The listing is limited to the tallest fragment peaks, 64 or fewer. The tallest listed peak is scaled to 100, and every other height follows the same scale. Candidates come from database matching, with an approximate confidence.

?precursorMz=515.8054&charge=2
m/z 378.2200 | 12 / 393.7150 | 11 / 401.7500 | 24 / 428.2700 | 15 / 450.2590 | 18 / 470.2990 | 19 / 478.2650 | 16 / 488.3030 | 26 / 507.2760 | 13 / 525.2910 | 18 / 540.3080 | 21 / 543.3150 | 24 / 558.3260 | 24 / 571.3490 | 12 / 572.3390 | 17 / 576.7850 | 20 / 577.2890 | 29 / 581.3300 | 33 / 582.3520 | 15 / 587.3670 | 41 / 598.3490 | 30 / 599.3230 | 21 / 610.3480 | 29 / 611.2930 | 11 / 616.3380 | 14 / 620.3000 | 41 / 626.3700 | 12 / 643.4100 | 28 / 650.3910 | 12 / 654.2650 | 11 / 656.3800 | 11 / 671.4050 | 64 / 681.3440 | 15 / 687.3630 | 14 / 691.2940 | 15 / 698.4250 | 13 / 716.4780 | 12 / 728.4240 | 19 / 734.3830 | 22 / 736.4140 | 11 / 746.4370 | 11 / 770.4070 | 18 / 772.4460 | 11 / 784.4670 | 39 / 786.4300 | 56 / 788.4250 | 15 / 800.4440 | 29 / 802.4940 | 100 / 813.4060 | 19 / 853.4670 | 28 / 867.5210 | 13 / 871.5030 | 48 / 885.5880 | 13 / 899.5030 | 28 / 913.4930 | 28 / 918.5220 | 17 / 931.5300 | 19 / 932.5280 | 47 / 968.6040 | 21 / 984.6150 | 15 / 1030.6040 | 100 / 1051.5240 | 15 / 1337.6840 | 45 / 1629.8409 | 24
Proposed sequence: VESKVKDIL, 99%
Modifications: none
Intensity explained: 43%
Cleavages seen: 7 of 8
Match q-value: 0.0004
Protein: Protein FAM98B (FAM98B, Q52LJ0)
Fragment ions: {"393.72": "b7^2+", "401.75": "y7^2+", "450.26": "b8^2+", "470.30": "y4-H2O", "488.30": "y4", "525.29": "b5-H2O", "543.32": "b5", "587.37": "y5", "643.41": "a6", "671.41": "b6", "698.43": "y6-NH3", "784.47": "y7-H2O", "786.43": "b7", "802.49": "y7", "871.50": "a8", "899.50": "b8", "931.53": "y8", "1030.60": "p"}

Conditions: The origin of the sample is Homo sapiens. Conditions of this sample: material: pleural effusion cells; clinical group: epithelioid malignant pleural mesothelioma; extract: HLA class I peptides (W6/32 immunoprecipitation). These peptides were analyzed without prior protease digestion. Instrument | Bruker Daltonics timsTOF series.